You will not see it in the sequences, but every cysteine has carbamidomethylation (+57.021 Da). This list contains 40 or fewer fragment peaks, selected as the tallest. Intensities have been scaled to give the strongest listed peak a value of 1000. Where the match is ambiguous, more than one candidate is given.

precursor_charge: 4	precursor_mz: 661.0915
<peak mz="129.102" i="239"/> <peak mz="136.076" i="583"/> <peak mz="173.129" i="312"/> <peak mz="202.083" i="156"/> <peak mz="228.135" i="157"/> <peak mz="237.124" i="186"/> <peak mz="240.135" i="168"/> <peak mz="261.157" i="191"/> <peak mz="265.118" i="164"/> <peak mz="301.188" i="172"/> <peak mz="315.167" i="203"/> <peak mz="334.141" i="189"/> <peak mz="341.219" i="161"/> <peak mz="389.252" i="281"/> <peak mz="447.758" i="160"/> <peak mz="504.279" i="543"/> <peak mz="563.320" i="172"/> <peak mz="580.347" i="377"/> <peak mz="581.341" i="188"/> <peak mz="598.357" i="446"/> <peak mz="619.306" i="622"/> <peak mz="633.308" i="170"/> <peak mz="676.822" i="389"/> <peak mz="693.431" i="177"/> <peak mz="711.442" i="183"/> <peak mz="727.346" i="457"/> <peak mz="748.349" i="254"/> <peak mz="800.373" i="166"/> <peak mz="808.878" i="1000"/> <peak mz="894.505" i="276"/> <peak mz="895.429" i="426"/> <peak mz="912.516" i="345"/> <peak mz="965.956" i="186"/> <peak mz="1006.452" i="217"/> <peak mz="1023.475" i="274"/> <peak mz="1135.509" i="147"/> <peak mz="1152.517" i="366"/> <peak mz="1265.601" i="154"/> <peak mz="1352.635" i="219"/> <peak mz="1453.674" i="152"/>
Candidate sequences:
* EKLNLINSIYTSLEQFEN(+0.98)DKNK [99%]
Calculated monoisotopic mass: 2640.3283 Da; Cleavages seen: 14 of 21; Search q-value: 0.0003; Neutral mass: 2640.337 Da
Peak annotations: 129.102 y(1)-18, 136.076 Y immonium, 202.083 internal NS, 228.135 internal LN, 237.124 internal YT-28, 240.135 b(2)-18, 261.157 y(2), 265.118 internal YT, 315.167 internal INS, 341.219 internal LNL, 389.252 y(3), 447.758 b(8)-18^2, 504.279 y(4), 580.347 b(5)-18, 598.357 b(5), 619.306 y(5), 633.308 y(10)^2, 676.822 y(11)^2, 693.431 b(6)-18, 711.442 b(6), 727.346 y(12)^2, 748.349 y(6), 808.878 y(13)^2, 894.505 b(8)-18, 912.516 b(8), 965.956 y(16)^2, 1006.452 y(8)-17, 1023.475 y(8), 1152.517 y(9), 1265.601 y(10), 1352.635 y(11), 1453.674 y(12)

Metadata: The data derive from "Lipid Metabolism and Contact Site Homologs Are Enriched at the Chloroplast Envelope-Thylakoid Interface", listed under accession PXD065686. Sample origin: Lathyrus oleraceus. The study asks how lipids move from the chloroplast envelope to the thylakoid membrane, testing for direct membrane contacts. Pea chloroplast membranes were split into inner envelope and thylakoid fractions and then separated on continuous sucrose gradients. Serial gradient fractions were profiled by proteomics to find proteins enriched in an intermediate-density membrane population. Conditions of this sample: material: chloroplast membrane fraction; extract: sucrose gradient membrane fraction, in-gel tryptic digest. Proteins were cut into peptides with trypsin. Acquisition instrument: Orbitrap Eclipse.